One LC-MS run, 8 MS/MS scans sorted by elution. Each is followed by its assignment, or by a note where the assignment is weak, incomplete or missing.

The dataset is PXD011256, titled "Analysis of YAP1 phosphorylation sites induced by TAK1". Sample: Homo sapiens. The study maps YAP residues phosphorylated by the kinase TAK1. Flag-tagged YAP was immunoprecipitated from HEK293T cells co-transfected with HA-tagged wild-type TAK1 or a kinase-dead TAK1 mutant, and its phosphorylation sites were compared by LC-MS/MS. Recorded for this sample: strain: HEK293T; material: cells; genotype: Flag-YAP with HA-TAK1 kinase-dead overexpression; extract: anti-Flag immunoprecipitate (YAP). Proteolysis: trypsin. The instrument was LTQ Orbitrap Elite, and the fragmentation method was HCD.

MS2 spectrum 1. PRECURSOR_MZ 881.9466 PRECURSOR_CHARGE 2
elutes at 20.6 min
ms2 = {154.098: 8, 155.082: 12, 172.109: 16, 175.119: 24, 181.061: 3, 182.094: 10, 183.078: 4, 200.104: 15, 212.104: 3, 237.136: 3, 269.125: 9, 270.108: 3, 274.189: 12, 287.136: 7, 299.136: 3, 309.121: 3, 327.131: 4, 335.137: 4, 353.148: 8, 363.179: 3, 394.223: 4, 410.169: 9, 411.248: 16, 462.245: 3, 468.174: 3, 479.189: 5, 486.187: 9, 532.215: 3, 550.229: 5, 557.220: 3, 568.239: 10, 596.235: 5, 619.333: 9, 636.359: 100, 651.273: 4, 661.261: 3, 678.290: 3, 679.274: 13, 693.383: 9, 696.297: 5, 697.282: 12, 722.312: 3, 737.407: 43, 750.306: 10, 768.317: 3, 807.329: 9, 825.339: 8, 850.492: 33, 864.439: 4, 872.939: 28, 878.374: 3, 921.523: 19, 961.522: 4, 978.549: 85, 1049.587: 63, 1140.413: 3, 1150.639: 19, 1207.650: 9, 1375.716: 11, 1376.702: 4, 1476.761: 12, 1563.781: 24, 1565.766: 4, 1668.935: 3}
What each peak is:
- 175.119: y1
- 274.189: y2
- 411.248: y3
- 636.359: y5
- 737.407: y6
- 850.492: y7
- 921.523: y8
- 978.549: y9
- 1049.587: y10
- 1150.639: y11
- 1207.650: y12
- 1476.761: y15
- 1563.781: y16
- 200.104: b2
- 287.136: b3
- 394.223: y3-NH3
- 619.333: y5-NH3
- 961.522: y9-NH3
- 1375.716: y14-H2O
- 1376.702: y14-NH3
- 182.094: b2-H2O
- 183.078: b2-NH3
- 269.125: b3-H2O
- 270.108: b3-NH3
- 353.148: b4-NH3
- 468.174: b5-NH3
- 596.235: b7-NH3
- 696.297: b8-H2O
- 697.282: b8-NH3
- 768.317: b9-NH3
- 825.339: b10-NH3
- 172.109: a2
- 872.939: precursor-H2O++
- 237.136: HV internal
- 327.131: T(-18.01)DAG internal
- 363.179: PQH internal
- 462.245: PQHV internal
Candidate: QAST(-18.01)DAGTAGALTPQHVR
Estimated confidence: likely, 65%
Other contenders: QASTD(-18.01)AGTAGALTPQHVR (long shot, 25%)
The doubt is over which residue is modified.
Taxon: Homo sapiens
Precursor neutral mass: 1761.879 Da

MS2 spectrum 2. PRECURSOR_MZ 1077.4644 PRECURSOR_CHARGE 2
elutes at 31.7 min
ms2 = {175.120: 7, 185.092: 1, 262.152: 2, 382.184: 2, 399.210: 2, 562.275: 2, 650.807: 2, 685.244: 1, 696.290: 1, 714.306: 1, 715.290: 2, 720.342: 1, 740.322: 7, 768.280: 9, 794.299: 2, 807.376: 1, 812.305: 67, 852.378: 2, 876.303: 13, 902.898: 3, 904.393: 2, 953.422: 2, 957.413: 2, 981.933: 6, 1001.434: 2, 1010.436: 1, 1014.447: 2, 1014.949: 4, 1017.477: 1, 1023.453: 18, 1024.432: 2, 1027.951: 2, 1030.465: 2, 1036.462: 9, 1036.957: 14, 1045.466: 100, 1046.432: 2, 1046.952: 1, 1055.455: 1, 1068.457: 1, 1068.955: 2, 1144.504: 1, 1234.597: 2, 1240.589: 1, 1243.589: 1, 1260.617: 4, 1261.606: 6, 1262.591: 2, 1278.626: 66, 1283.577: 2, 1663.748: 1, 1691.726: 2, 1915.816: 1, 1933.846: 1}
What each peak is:
- 175.120: y1
- 262.152: y2
- 399.210: y3
- 562.275: y4
- 720.342: y6
- 807.376: y7
- 1278.626: y11
- 852.378: y15++
- 902.898: y16++
- 953.422: y17++
- 876.303: b8
- 382.184: y3-NH3
- 904.393: y8-NH3
- 1017.477: y9-NH3
- 1260.617: y11-H2O
- 1261.606: y11-NH3
- 185.092: b2-CH4SO
- 812.305: b8-CH4SO
- 1691.726: b16-CH4SO
- 1915.816: b18-CH4SO
- 1045.466: precursor-CH4SO++
- 1068.457: precursor-H2O++
- 1068.955: precursor-NH3++
Candidate: TM(+15.99)TTNSSDPFLNSGTYHSR + a sodium ion in place of a proton (+21.982 Da) (site open)
Estimated confidence: very likely, 90%
Taxon: Homo sapiens
Precursor neutral mass: 2152.914 Da

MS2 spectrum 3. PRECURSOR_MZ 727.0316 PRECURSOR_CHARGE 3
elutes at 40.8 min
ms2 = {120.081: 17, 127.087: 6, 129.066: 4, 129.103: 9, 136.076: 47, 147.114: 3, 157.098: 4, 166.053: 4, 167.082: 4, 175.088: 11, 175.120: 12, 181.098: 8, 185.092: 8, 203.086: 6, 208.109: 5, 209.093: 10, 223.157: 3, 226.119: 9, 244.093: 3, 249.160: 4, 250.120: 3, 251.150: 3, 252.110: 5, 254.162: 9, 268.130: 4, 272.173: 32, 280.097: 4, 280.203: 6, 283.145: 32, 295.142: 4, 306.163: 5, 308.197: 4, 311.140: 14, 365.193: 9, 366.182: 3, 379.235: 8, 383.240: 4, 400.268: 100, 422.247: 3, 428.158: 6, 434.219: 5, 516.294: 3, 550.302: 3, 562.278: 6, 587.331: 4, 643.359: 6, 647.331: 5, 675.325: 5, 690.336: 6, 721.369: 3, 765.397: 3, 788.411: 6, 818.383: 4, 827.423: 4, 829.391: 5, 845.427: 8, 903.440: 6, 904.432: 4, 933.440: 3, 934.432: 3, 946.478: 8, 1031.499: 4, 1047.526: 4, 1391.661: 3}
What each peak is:
- 147.114: y1
- 400.268: y3
- 643.359: y5
- 845.427: y6
- 946.478: y7
- 1047.526: y8
- 1391.661: y11
- 311.140: b2
- 675.325: b5
- 788.411: b6
- 903.440: b7
- 1031.499: b8
- 129.103: y1-H2O
- 383.240: y3-NH3
- 827.423: y6-H2O
- 283.145: a2
- 647.331: a5
- 223.157: HI-CO internal
- 244.093: DQ internal
- 251.150: HI internal
- 252.110: NH internal
- 254.162: PR internal
- 365.193: LNH internal
- 366.182: HID internal
- 120.081: immonium F
- 136.076: immonium Y
Candidate: YFLNHIDQTTTW(+15.99)QDPRK
Estimated confidence: very likely, 90%
Calculated monoisotopic mass: 2178.0494 Da
Mass error: +10.8 ppm
Explained intensity: 58%
Backbone bonds with an ion: 11 of 16
Taxon: Homo sapiens
Precursor neutral mass: 2178.073 Da

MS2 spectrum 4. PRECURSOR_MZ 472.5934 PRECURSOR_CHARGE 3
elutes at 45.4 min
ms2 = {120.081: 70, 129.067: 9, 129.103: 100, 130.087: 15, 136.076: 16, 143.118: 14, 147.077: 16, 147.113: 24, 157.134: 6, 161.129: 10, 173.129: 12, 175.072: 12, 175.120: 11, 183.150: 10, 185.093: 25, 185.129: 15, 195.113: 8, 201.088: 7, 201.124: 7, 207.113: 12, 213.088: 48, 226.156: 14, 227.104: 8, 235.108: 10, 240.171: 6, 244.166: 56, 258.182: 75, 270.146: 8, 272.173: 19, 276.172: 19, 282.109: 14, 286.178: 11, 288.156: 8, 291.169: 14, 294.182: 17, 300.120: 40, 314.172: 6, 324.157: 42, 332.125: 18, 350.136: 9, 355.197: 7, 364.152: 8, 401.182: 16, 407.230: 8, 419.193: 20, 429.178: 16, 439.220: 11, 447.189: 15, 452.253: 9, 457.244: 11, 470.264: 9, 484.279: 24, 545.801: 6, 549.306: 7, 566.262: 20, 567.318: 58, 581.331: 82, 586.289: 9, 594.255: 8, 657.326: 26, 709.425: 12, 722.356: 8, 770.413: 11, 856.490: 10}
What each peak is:
- 147.113: y1
- 244.166: y2
- 470.264: y4
- 567.318: y5
- 709.425: y6
- 856.490: y7
- 545.801: y9++
- 129.103: y1-H2O
- 130.087: y1-NH3
- 226.156: y2-H2O
- 355.197: y3-H2O
- 452.253: y4-H2O
- 549.306: y5-H2O
- 183.150: a2
- 282.109: PDS-H2O internal
- 300.120: PDS internal
- 324.157: PPE internal
- 332.125: DSF-H2O internal
- 350.136: DSF internal
- 447.189: PDSF internal
- 594.255: PDSFF internal
- 120.081: immonium F
Candidate: LPDSFFK(+14.02)PPEPK
Estimated confidence: likely, 80%
Other contenders: LPDSFFKPPE(+14.02)PK (long shot, 10%)
The doubt is over which residue is modified.
Taxon: Homo sapiens
Precursor neutral mass: 1414.758 Da

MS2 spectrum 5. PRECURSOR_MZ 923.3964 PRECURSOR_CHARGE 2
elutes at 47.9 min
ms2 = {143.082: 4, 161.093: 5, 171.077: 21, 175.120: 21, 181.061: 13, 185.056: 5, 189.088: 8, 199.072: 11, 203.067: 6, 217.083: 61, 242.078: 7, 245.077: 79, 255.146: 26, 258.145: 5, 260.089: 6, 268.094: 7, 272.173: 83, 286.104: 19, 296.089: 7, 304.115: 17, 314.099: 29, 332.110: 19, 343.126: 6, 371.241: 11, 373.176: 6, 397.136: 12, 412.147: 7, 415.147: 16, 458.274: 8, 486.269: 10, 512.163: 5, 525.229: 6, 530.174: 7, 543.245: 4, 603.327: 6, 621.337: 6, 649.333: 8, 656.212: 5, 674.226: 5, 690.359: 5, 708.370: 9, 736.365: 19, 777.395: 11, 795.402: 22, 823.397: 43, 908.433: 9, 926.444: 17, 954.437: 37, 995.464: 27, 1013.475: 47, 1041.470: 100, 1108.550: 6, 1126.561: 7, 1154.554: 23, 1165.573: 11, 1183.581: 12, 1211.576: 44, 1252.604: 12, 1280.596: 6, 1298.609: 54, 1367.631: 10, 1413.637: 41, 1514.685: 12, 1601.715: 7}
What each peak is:
- 175.120: y1
- 272.173: y2
- 371.241: y3
- 458.274: y4
- 621.337: y5
- 708.370: y6
- 795.402: y7
- 926.444: y8
- 1041.470: y9
- 1154.554: y10
- 1211.576: y11
- 1298.609: y12
- 1413.637: y13
- 1514.685: y14
- 1601.715: y15
- 245.077: b2
- 332.110: b3
- 255.146: y2-NH3
- 603.327: y5-H2O
- 690.359: y6-H2O
- 777.395: y7-H2O
- 908.433: y8-H2O
- 1280.596: y12-H2O
- 314.099: b3-H2O
- 415.147: b4-H2O
- 530.174: b5-H2O
- 674.226: b7-H2O
- 217.083: a2
- 304.115: a3
- 161.093: ST-CO internal
- 171.077: ST-H2O internal
- 185.056: DS-H2O internal
- 189.088: ST internal
- 203.067: DS internal
- 242.078: DSG-H2O internal
- 258.145: SGL internal
- 260.089: DSG internal
- 373.176: DSGL internal
Candidate: DESTDSGLS(+27.99)MSSYSVPR
Estimated confidence: toss-up, 40%
Other contenders: DESTDSGLSMSS(+27.99)YSVPR (long shot, 20%); DESTDSGLSMSSYS(+27.99)VPR (long shot, 10%); DESTDSGLSMS(+27.99)SYSVPR (long shot, 10%)
The doubt is over which residue is modified.
Precursor neutral mass: 1844.778 Da

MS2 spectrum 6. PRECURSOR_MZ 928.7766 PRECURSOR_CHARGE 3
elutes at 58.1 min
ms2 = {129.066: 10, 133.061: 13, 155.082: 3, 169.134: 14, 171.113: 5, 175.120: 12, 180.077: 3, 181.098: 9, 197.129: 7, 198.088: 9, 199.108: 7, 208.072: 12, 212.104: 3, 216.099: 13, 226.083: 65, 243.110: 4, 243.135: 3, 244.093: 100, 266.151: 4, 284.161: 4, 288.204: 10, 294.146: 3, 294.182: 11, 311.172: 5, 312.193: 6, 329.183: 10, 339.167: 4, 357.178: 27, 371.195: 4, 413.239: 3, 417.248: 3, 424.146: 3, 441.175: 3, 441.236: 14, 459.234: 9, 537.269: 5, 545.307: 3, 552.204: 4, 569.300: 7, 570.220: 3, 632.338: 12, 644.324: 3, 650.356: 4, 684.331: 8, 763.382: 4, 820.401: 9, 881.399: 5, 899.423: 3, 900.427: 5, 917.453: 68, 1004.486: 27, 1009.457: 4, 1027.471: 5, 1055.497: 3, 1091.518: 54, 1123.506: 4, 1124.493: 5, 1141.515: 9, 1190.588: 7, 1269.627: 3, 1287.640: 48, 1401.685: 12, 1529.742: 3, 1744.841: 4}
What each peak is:
- 175.120: y1
- 288.204: y2
- 417.248: y3
- 545.307: y4
- 632.338: y5
- 763.382: y6
- 820.401: y7
- 917.453: y8
- 459.234: y8++
- 1004.486: y9
- 1091.518: y10
- 1190.588: y11
- 1287.640: y12
- 644.324: y12++
- 1401.685: y13
- 1529.742: y14
- 1744.841: y17
- 244.093: b2
- 357.178: b3
- 900.427: y8-NH3
- 1269.627: y12-H2O
- 226.083: b2-H2O
- 339.167: b3-H2O
- 537.269: b5-H2O
- 650.356: b6-H2O
- 216.099: a2
- 329.183: a3
- 155.082: PG internal
- 169.134: PV-CO internal
- 171.113: PT-CO internal
- 181.098: PT-H2O internal
- 197.129: PV internal
- 199.108: PT internal
- 212.104: NP internal
- 243.110: QN internal
- 243.135: LE internal
- 266.151: PVS-H2O internal
- 284.161: PVS internal
- 294.182: LPT-H2O internal
- 311.172: NPV internal
- 312.193: LPT internal
- 371.195: LEQ internal
- 441.236: PTLE internal
Candidate: (+27.99)-SQLPTLEQDGGTQNPVSSPGMSQELR
Estimated confidence: likely, 80%
Other contenders: S(+27.99)QLPTLEQDGGTQNPVSSPGMSQELR (long shot, 5%)
The doubt is over which residue is modified.
Taxon: Homo sapiens
Precursor neutral mass: 2783.308 Da

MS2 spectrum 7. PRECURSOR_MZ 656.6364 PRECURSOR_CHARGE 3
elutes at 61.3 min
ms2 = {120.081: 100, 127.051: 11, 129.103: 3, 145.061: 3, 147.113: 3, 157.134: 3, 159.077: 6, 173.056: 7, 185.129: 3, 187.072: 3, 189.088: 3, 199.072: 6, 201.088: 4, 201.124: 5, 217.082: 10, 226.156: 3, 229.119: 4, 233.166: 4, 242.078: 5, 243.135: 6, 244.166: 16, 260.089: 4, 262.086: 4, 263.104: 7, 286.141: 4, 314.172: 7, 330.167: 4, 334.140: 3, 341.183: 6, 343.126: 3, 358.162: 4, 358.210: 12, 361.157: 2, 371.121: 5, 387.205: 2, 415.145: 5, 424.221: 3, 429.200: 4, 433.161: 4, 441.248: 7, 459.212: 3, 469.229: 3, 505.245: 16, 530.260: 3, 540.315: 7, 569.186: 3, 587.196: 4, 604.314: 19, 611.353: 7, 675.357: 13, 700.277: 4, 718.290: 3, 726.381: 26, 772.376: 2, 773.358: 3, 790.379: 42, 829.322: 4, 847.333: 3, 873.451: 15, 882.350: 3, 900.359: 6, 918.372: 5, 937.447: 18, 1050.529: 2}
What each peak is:
- 147.113: y1
- 244.166: y2
- 358.210: y3
- 505.245: y4
- 604.314: y5
- 675.357: y6
- 790.379: y7
- 937.447: y8
- 469.229: y8++
- 1050.529: y9
- 173.056: b2
- 260.089: b3
- 718.290: b7
- 847.333: b8
- 918.372: b9
- 129.103: y1-H2O
- 226.156: y2-H2O
- 341.183: y3-NH3
- 441.248: y4-CH4SO
- 540.315: y5-CH4SO
- 611.353: y6-CH4SO
- 726.381: y7-CH4SO
- 773.358: y7-NH3
- 873.451: y8-CH4SO
- 242.078: b3-H2O
- 371.121: b4-H2O
- 587.196: b6-H2O
- 700.277: b7-H2O
- 829.322: b8-H2O
- 900.359: b9-H2O
- 145.061: a2
- 157.134: AL-CO internal
- 159.077: N(+0.98)A-CO internal
- 185.129: AL internal
- 187.072: N(+0.98)A internal
- 189.088: SE-CO internal
- 199.072: SE-H2O internal
- 201.088: EA internal
- 201.124: DL-CO internal
- 217.082: SE internal
- 229.119: DL internal
- 243.135: LE internal
- 262.086: M(+15.99)N internal
- 263.104: FN(+0.98) internal
- 286.141: N(+0.98)AV internal
- 314.172: LEA internal
- 330.167: TDL internal
- 334.140: FN(+0.98)A internal
- 358.162: DLE internal
- 361.157: VM(+15.99)N internal
- 429.200: DLEA internal
- 433.161: DSET internal
- 459.212: ETDL internal
- 120.081: immonium F
Candidate: GDSETDLEALFN(+0.98)AVM(+15.99)NPK
Estimated confidence: near certain, 99%
Calculated monoisotopic mass: 1966.8830 Da
Mass error: +2.2 ppm
Explained intensity: 93%
Backbone bonds with an ion: 13 of 17
Taxon: Homo sapiens
Precursor neutral mass: 1966.887 Da

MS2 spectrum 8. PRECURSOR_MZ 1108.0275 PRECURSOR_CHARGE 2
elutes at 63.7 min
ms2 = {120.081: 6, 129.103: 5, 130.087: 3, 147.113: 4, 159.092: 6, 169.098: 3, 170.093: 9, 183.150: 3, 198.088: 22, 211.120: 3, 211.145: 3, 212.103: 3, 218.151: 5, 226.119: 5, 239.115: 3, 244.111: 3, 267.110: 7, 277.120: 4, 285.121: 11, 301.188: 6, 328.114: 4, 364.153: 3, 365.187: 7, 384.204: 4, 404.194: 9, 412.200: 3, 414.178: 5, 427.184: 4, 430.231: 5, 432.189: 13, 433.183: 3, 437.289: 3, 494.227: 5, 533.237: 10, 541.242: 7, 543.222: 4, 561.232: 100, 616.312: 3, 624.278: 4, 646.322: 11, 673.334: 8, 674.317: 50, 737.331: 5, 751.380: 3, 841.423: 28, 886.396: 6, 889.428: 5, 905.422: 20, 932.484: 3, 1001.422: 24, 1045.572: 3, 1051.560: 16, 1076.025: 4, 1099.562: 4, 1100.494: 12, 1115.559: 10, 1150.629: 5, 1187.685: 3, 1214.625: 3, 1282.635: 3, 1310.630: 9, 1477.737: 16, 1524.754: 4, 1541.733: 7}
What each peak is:
- 147.113: y1
- 218.151: y2
- 365.187: y3
- 494.227: y4
- 737.331: y6
- 905.422: y8
- 1115.559: y10
- 1214.625: y11
- 1541.733: y14
- 285.121: b3
- 432.189: b4
- 561.232: b5
- 674.317: b6
- 886.396: b8
- 1001.422: b9
- 1100.494: b10
- 1310.630: b12
- 129.103: y1-H2O
- 130.087: y1-NH3
- 301.188: y3-CH4SO
- 430.231: y4-CH4SO
- 616.312: y5-CH4SO
- 673.334: y6-CH4SO
- 841.423: y8-CH4SO
- 1051.560: y10-CH4SO
- 1150.629: y11-CH4SO
- 1477.737: y14-CH4SO
- 198.088: b2-H2O
- 267.110: b3-H2O
- 414.178: b4-H2O
- 543.222: b5-H2O
- 404.194: a4
- 533.237: a5
- 646.322: a6
- 1282.635: a12
- 1076.025: precursor-CH4SO++
- 169.098: PA internal
- 183.150: IP-CO internal
- 211.145: IP internal
- 226.119: PAG internal
- 277.120: FE internal
- 328.114: PDD internal
- 412.200: PAGW internal
- 427.184: PDDV internal
- 541.242: PAGWE internal
- 120.081: immonium F
- 159.092: immonium W
Candidate: QSS(-18.01)FEIPDDVPLPAGWEM(+15.99)AK
Estimated confidence: toss-up, 40%
Other contenders: QS(-18.01)SFEIPDDVPLPAGWEM(+15.99)AK (long shot, 35%); S(-18.01)QSFEIPDDVPLPAGWEM(+15.99)AK (long shot, 10%)
Precursor neutral mass: 2214.040 Da